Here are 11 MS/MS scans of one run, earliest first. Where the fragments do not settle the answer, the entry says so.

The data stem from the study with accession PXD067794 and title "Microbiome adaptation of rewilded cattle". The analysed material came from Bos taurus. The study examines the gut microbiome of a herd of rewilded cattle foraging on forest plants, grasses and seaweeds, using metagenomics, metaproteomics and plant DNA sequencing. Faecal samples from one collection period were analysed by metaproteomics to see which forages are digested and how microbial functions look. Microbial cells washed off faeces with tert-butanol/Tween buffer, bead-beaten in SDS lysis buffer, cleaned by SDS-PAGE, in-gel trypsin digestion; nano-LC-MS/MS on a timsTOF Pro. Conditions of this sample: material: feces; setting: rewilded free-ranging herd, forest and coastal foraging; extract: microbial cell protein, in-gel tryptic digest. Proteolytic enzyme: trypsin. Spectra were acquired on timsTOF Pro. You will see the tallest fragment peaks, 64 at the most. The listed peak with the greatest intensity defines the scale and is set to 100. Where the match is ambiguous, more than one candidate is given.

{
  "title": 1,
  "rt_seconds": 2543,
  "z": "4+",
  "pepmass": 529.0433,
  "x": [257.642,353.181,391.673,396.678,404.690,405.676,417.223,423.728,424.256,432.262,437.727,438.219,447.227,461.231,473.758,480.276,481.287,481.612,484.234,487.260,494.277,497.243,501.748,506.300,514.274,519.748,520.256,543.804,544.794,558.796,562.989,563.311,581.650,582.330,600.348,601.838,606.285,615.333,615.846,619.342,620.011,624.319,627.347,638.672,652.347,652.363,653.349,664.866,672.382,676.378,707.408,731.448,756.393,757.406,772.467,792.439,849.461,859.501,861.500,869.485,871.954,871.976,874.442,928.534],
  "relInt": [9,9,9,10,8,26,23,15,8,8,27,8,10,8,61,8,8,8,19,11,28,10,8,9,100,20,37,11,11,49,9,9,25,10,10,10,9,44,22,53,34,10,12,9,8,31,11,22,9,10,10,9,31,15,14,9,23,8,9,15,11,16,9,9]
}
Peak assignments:
mz,ion
417.223,y4
514.274,y5
257.642,y5++
627.347,y6
756.393,y7
869.485,y8
652.363,y12++
871.976,y16++
581.650,y16+++
619.342,y17+++
497.243,y5-NH3
792.439,b8-H2O
First choice: SAVLGPERPSHLLELPGGQR
Confidence: 90%
Not ruled out: -
Calculated mass: 2112.1440 Da; Error: +0.1 ppm; Bonds covered: 8 of 19; Order not fixed by the main ion series: S1-V3, G5-R8, P9-L12, G17-R20

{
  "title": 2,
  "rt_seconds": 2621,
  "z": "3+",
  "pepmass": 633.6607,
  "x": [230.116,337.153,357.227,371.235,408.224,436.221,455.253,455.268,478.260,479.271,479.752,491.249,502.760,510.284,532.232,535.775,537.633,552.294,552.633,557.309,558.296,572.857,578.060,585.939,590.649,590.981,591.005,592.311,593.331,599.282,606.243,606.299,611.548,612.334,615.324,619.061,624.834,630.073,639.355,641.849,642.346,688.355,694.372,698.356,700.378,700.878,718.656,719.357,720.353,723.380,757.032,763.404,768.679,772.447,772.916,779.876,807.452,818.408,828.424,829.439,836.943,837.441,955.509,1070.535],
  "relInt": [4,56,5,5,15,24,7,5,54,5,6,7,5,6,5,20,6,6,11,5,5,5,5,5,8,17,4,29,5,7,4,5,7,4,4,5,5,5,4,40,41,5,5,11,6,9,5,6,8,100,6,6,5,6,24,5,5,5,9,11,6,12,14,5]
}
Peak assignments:
mz,ion
955.509,y8
478.260,y8++
1070.535,y9
535.775,y9++
592.311,y10++
641.849,y11++
723.380,y12++
772.916,y13++
836.943,y14++
558.296,y14+++
590.649,y15+++
829.439,b7
698.356,b12++
828.424,y14-NH3++
337.153,b3-H2O
436.221,b4-H2O
599.282,b5-H2O
624.834,b11-H2O++
491.249,YVLD internal
694.372,PPKEEL internal
642.346,y11++ isotope
837.441,y14++ isotope
First choice: EPQVYVLDPPKEELS(fo)K
Confidence: 70%
Not ruled out: -

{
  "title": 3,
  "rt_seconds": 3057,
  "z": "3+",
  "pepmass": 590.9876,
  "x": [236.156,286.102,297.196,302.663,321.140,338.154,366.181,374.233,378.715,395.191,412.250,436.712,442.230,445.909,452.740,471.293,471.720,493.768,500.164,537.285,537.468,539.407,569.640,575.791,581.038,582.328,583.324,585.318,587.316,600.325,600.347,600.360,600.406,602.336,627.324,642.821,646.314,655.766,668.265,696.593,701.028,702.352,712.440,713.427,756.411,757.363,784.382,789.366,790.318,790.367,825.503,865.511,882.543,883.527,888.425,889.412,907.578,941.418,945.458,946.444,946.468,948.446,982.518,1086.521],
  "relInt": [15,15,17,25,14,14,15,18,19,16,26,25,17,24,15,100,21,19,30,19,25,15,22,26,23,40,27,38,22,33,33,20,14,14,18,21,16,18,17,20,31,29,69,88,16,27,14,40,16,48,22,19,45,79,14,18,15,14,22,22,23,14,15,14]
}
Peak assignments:
mz,ion
374.233,y4
471.293,y5
600.325,y6
713.427,y7
883.527,y9
789.366,b6
395.191,b6++
888.425,b7
945.458,b8
585.318,prec-NH3+++
946.468,b8 isotope
First choice: VHQYFNVGLIQ(deam)PGAVK
Confidence: 70%
Not ruled out: VHQ(deam)YFNVGLIQPGAVK (prob. 5%)
The fragments leave the site open.

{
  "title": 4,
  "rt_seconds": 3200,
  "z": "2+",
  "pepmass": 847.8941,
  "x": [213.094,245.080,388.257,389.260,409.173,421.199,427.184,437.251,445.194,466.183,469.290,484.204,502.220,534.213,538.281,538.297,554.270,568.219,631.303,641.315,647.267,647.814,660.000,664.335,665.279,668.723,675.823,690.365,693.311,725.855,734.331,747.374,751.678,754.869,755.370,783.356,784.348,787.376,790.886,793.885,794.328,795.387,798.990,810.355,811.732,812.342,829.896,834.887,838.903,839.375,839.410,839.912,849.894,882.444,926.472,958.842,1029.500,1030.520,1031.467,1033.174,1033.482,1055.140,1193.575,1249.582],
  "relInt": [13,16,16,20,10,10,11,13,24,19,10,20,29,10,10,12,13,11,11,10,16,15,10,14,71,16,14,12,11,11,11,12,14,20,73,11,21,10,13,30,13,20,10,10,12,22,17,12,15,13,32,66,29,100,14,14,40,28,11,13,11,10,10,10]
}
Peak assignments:
mz,ion
388.257,y3
882.444,y7
1029.500,y8
1249.582,y10
675.823,y11++
245.080,b2
445.194,b4
502.220,b5
665.279,b6
812.342,b7
427.184,b4-H2O
484.204,b5-H2O
647.267,b6-H2O
794.328,b7-H2O
784.348,a7
First choice: EDVTGYFPSM(ox)YLQK selected as M+1
Confidence: 95%
Not ruled out: EDVTGYFP(ox)SMYLQK selected as M+1 (prob. 5%)
The fragments leave the site open.
Calculated mass: 1692.7705 Da; Bonds covered: 7 of 13; Order not fixed by the main ion series: E1-D2, P8-Y11, L12-K14

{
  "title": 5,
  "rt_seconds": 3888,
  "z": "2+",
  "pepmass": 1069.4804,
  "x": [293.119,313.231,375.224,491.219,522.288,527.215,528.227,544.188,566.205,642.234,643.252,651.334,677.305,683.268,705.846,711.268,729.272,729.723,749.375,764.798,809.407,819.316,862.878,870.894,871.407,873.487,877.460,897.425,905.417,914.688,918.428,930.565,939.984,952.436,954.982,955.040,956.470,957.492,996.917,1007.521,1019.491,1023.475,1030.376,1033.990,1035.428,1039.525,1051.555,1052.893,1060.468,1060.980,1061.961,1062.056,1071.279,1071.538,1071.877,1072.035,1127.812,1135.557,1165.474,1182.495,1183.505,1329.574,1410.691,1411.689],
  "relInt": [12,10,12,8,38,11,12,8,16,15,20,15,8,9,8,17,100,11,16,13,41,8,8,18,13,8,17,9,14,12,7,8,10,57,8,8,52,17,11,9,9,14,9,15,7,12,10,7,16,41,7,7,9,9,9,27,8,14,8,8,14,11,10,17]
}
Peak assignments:
mz,ion
375.224,y3
522.288,y4
651.334,y5
809.407,y7
956.470,y8
870.894,y15++
952.436,y16++
527.215,b4
642.234,b5
729.272,b6
1182.495,b10
1329.574,b11
711.268,b6-H2O
1165.474,b10-NH3
1060.468,prec-H2O++
1060.980,prec-NH3++
First choice: AYYEDSPQ(deam)QVFSAEFEVK
Confidence: 65%
Not ruled out: AYYEDSPQQ(deam)VFSAEFEVK (prob. 35%)
The fragments leave the site open.

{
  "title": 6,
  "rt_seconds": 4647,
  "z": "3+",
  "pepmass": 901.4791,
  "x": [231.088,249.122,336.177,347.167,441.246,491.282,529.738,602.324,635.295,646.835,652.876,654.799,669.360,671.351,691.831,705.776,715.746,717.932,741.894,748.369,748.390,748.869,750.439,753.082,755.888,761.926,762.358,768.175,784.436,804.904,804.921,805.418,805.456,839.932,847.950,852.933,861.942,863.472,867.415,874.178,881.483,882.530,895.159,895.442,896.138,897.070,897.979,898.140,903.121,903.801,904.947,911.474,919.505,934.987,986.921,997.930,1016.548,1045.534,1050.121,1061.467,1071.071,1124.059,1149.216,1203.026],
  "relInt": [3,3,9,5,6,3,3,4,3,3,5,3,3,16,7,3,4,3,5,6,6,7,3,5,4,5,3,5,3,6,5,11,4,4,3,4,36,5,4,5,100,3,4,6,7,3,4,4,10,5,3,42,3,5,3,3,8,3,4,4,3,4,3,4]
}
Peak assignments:
mz,ion
671.351,y6
336.177,y6++
784.436,y7
881.483,y8
441.246,y8++
1071.071,y19++
635.295,b11++
691.831,b12++
748.369,b13++
804.921,b14++
861.942,b15++
911.474,b16++
1016.548,b18++
852.933,b15-H2O++
748.869,b13++ isotope
First choice: VDFSLSSDRDFILLNVPIPQAQ(deam)AR
Confidence: 50%
Not ruled out: VDFSLSSDRDFILLNVPIPQ(deam)AQAR (prob. 40%)
The fragments leave the site open.

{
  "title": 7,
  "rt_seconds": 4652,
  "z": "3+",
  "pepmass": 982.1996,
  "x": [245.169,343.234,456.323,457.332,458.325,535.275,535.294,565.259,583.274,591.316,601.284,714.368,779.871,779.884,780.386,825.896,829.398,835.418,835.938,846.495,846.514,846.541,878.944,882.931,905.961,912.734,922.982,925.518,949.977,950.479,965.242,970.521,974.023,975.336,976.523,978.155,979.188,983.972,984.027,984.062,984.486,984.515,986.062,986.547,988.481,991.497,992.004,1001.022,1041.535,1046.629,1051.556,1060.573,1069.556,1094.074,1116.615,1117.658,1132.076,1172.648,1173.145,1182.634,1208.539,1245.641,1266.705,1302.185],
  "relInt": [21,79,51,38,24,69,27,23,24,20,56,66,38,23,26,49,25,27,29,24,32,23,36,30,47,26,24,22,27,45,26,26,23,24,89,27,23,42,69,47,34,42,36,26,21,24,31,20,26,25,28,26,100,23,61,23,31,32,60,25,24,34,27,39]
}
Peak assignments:
mz,ion
343.234,y3
456.323,y4
846.514,y7
1046.629,y9
1117.658,y10
986.062,y18++
1172.648,y21++
601.284,b6
714.368,b7
835.418,b15++
878.944,b16++
949.977,b18++
583.274,b6-H2O
905.961,b17-NH3++
991.497,b19-H2O++
992.004,b19-NH3++
1041.535,b20-NH3++
976.523,prec-NH3+++
950.479,b18++ isotope
1173.145,y21++ isotope
First choice: AVDQ(deam)SVLLM(ox)RPEAELSAATVYNLLPVK
Confidence: 75%
Not ruled out: -

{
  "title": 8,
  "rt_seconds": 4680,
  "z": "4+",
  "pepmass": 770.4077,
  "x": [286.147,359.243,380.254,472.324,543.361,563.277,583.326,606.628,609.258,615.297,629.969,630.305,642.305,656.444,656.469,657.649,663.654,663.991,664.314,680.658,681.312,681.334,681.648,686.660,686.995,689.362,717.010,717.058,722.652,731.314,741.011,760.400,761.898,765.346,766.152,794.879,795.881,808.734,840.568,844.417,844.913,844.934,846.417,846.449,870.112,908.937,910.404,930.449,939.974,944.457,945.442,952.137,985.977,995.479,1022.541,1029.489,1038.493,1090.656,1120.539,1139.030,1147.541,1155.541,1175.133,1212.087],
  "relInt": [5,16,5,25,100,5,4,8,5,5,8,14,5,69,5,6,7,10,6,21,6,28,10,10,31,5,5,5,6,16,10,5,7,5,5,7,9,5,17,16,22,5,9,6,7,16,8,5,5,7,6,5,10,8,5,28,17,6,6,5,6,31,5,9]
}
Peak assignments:
mz,ion
359.243,y3
472.324,y4
543.361,y5
656.444,y6
840.568,y8
1090.656,y10
731.314,b5
794.879,b12++
844.417,b13++
563.277,b13+++
908.937,b14++
944.457,b15++
629.969,b15+++
663.654,b16+++
1038.493,b17++
1155.541,b19++
1212.087,b20++
985.977,b16-H2O++
1029.489,b17-H2O++
766.152,prec-NH3++++
630.305,b15+++ isotope
663.991,b16+++ isotope
844.913,b13++ isotope
First choice: NRW(ox)EEPNQKLYNVEATSYALLALLAR
Confidence: 70%
Not ruled out: -

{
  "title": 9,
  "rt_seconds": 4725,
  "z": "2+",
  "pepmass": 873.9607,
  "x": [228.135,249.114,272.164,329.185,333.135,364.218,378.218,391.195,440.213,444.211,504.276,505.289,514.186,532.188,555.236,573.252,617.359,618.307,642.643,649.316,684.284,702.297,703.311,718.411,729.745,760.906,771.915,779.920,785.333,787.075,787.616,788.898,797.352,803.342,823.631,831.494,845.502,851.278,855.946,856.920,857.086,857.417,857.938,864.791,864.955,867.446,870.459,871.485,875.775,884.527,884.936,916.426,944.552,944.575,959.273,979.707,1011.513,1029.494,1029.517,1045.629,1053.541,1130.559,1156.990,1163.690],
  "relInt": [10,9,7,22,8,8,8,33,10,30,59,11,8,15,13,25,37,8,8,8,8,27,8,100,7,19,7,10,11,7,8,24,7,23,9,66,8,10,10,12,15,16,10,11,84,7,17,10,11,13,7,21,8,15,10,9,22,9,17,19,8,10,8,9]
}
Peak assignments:
mz,ion
391.195,y3
504.276,y4
617.359,y5
718.411,y6
831.494,y7
944.575,y8
1045.629,y9
788.898,y14++
228.135,b3
329.185,b4
444.211,b5
573.252,b6
702.297,b7
803.342,b8
916.426,b9
1029.517,b10
1130.559,b11
555.236,b6-H2O
684.284,b7-H2O
785.333,b8-H2O
1011.513,b10-H2O
864.955,prec-H2O++
First choice: GLGTDEETILTLLTS(fo)R
Confidence: 55%
Not ruled out: GLGTDEETILTLLT(fo)SR (prob. 30%)
The fragments leave the site open.

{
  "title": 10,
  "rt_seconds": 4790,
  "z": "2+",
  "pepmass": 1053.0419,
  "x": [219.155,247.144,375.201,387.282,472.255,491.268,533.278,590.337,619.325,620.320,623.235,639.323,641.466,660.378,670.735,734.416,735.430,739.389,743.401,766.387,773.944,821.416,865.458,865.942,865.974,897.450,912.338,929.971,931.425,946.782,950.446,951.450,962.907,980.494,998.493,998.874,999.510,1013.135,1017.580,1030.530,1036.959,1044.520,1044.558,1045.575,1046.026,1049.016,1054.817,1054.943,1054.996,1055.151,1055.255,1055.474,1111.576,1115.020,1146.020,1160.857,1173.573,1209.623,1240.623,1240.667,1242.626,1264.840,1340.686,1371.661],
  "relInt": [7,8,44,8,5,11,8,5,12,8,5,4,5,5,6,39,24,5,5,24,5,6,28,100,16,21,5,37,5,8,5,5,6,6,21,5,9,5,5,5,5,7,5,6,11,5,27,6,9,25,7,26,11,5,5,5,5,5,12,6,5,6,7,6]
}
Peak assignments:
mz,ion
734.416,y6
897.450,y7
998.493,y8
1111.576,y9
1240.623,y10
865.942,y14++
929.971,y15++
247.144,b2
375.201,b3
472.255,b4
619.325,b5
766.387,b6
865.458,b7
1371.661,b11
980.494,y8-H2O
1044.520,prec-NH3++
First choice: VFQPFFVELTM(diox)PYSVIR
Confidence: 90%
Not ruled out: -
Calculated mass: 2104.0703 Da; Error: -0.5 ppm; Bonds covered: 10 of 16; Order not fixed by the main ion series: V1-F2, P12-R17

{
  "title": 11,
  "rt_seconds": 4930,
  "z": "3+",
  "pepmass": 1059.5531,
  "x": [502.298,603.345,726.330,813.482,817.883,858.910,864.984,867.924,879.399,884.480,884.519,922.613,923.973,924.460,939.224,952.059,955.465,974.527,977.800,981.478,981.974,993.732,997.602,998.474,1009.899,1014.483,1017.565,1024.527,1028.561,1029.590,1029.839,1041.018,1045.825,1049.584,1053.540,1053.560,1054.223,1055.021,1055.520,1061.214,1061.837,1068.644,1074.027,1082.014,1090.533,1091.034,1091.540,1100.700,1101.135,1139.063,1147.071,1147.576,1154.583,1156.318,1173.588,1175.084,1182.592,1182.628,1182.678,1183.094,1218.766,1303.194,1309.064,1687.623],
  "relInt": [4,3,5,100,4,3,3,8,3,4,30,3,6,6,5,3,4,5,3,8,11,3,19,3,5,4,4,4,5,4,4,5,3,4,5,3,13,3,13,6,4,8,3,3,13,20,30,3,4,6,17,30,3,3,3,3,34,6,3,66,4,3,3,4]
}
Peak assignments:
mz,ion
502.298,y4
603.345,y5
813.482,y7
884.519,y8
997.602,y9
1068.644,y10
1049.584,y19++
817.883,b14++
923.973,b16++
981.478,b17++
1055.021,b18++
1090.533,b19++
1147.071,b20++
1182.592,b21++
858.910,b15-NH3++
1082.014,b19-NH3++
1173.588,b21-H2O++
1053.560,prec-H2O+++
981.974,b17++ isotope
1091.034,b19++ isotope
1091.540,b19++ 2nd isotope
1147.576,b20++ isotope
1183.094,b21++ isotope
First choice: VFSDW(ox)LESVKENPSVIDFALAPITDLVR
Confidence: 35%
Not ruled out: -